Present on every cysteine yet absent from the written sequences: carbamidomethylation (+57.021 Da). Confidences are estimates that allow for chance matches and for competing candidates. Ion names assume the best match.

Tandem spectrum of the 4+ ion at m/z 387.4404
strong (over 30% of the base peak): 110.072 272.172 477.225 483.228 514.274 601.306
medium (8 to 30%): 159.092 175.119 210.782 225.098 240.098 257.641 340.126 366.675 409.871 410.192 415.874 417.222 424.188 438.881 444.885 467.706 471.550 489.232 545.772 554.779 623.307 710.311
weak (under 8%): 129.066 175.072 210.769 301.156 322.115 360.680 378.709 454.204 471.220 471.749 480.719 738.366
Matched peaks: 175.119 is y1 +R, 417.222 is y3 +NQ, 514.274 is y4 +P, 257.641 is y4++, 601.306 is y5 +S, 301.156 is y5++, 738.366 is y6 +H, 554.779 is y9++ +LQE, 623.307 is y10++ +H, 415.874 is y10+++, 444.885 is y11+++ +S, 483.228 is y12+++ +D, 360.680 is y6-H2O++, 489.232 is y8-H2O++, 545.772 is y9-H2O++, 225.098 is internal-SH, 322.115 is internal-DSH-H2O, 340.126 is internal-DSH, 110.072 is imm H
Ranking:
- VDSHLQEHSPNQR [0.99]
Mods: none
Elemental formula: C63H99N23O23
Calculated mass: 1545.7284 Da
Precursor error: +2.6 ppm
Bond coverage: 9 of 12
Order not fixed by the main ion series: L5-E7, N11-Q12

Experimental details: Sampled organism(s): Homo sapiens. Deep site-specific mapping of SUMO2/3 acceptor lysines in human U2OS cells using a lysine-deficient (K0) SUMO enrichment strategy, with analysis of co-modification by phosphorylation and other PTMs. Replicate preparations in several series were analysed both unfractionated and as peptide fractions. Sample details: strain: U2OS; material: cells; method: Q Exactive HF; fraction: F1. Proteins were subjected to digestion with trypsin. For these spectra the fragmentation method was HCD.